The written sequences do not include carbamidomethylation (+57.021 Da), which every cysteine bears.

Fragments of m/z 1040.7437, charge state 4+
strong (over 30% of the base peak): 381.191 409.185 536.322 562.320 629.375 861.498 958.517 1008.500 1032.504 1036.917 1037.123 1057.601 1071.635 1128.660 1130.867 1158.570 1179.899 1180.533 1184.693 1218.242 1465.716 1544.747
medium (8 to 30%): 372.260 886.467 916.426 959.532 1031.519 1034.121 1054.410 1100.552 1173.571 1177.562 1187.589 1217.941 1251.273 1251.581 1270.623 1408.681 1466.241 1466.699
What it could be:
#1 GFGFVDFNSEEDAKAAKEAMEDGEIDGN[+0.9840]KVTLDWAKPK - weak, 55%
#2 GFGFVDFNSEEDAKAAKEAMEDGEIDGNKVTLDWAKPK at M+1 - very weak, 30%
#3 something else - very weak, 15%
Either deamidation, or the instrument picked a heavier isotope.
Protein match: Nucleolin (NCL, P19338)
Protein positions: 611-648
Species: Homo sapiens
Labelled peaks (first sequence):
mz,ion
372.260,y3
629.375,y5
958.517,y8
1057.601,y9
886.467,y16++
1008.500,y18++
1466.241,y27++
1130.867,y31+++
1179.899,y32+++
1218.242,y33+++
1251.273,y34+++
409.185,b4
1100.552,y20-H2O++
381.191,a4

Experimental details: In terms of species, the sample is from Homo sapiens. Recorded for this sample: clinical group: rheumatoid arthritis; material: CD14+ monocytes; method: LC-MS/MS Q Exactive. Cleavage enzyme: trypsin. The experiment used HCD for fragmentation.